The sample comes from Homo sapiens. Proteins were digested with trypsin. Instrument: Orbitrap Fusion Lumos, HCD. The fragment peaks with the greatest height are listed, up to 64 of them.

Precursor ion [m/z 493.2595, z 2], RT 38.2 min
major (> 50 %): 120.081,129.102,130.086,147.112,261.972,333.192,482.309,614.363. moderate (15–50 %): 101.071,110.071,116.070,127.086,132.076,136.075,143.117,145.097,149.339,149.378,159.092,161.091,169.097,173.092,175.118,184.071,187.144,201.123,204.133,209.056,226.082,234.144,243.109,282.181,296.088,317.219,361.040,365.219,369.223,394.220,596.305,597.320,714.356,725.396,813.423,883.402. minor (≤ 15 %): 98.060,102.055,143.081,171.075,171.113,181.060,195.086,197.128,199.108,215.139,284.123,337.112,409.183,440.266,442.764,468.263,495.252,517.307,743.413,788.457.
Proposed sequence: NQEPALWK (firm)
Molecular formula: C45H68N12O13
Calculated monoisotopic mass: 984.5029 Da
Precursor mass error: +1.6 ppm
Share of listed intensity explained: 34%
Cleavages seen: 5 of 7
Source protein: Transcription termination factor 2 (TTF2, Q9UNY4)
Location: 132-139
Organism: Homo sapiens
Precursor neutral mass: 984.504 Da
Order taken from the database: N1-Q2, A5-L6
Identified fragments: 101.071: Imm-Q | 102.055: Imm-E | 129.102: y1-18 | 130.086: y1-17 | 147.112: y1 | 159.092: Imm-W | 226.082: b2-17 | 243.109: b2 | 282.181: int. PAL | 333.192: y2 | 517.307: y4 | 614.363: y5 | 725.396: y6-18 | 743.413: y6